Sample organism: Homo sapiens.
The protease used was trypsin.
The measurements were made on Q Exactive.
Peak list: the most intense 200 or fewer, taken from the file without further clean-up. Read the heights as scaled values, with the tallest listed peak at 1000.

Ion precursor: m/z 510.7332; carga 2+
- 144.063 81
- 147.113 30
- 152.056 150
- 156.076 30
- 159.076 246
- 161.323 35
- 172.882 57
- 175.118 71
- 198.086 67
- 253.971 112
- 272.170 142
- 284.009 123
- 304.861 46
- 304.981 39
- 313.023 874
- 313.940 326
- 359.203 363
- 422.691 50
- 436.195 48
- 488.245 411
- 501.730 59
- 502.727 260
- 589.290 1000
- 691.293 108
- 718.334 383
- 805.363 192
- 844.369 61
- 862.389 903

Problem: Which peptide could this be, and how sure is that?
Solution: GTGSETESPR [confident, 99%]

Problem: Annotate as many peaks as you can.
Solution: 175.118 y1, 272.170 y2, 359.203 y3, 488.245 y4, 589.290 y5, 718.334 y6, 805.363 y7, 862.389 y8, 159.076 b2, 844.369 y8-18, 422.691 y8-18^2, 198.086 b3-18, 501.730 prec-18^2

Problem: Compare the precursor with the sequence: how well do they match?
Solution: Using the theoretical m/z of 510.7333, one obtains an error of -0.1 ppm.

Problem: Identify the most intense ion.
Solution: m/z 589.290 is assigned as y5, that is, the last 5 residues (TESPR), charge 1+.

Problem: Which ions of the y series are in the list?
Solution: y1, y2, y3, y4, y5, y6, y7 and y8.

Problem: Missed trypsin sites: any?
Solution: The peptide contains none.